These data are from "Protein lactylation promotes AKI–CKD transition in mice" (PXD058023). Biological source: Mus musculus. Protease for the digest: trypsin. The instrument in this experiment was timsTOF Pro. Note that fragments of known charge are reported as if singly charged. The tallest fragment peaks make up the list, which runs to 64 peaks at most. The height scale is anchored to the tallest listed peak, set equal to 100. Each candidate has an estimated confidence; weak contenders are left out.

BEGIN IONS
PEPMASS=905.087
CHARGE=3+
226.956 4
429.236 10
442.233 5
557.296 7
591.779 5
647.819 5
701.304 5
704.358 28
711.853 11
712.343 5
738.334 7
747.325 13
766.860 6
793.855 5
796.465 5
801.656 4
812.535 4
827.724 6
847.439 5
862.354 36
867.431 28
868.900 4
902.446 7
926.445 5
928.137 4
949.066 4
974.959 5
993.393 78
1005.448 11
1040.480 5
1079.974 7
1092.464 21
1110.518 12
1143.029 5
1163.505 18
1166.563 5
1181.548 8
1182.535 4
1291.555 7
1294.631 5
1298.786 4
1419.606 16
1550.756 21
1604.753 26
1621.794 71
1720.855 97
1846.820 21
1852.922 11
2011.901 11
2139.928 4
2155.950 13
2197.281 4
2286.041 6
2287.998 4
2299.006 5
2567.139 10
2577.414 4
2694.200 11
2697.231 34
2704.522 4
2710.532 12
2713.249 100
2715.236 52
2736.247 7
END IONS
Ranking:
1) DVK(+86.04)QFYDQALQQAVMDDDANNAK (confidence 35%)
Precursor neutral mass: 2712.239 Da
Ions assigned:
429.236,b3
557.296,b4
647.819,b10(2+)
701.304,y13-H2O(2+)
704.358,b5
711.853,b11(2+)
747.325,y7
766.860,y14(2+)
793.855,y15-NH3(2+)
862.354,y8
867.431,b6
926.445,b15(2+)
974.959,b16-H2O(2+)
993.393,y9
1005.448,y18(2+)
1092.464,y10
1110.518,b8
1143.029,y20(2+)
1163.505,y11
1181.548,b9
1182.535,b20-H2O(2+)
1291.555,y12
1294.631,b10
1419.606,y13
1550.756,b12
1604.753,b13-NH3
1621.794,b13
1720.855,b14
1846.820,y17
2139.928,y19-NH3
2567.139,b22
2713.249,parent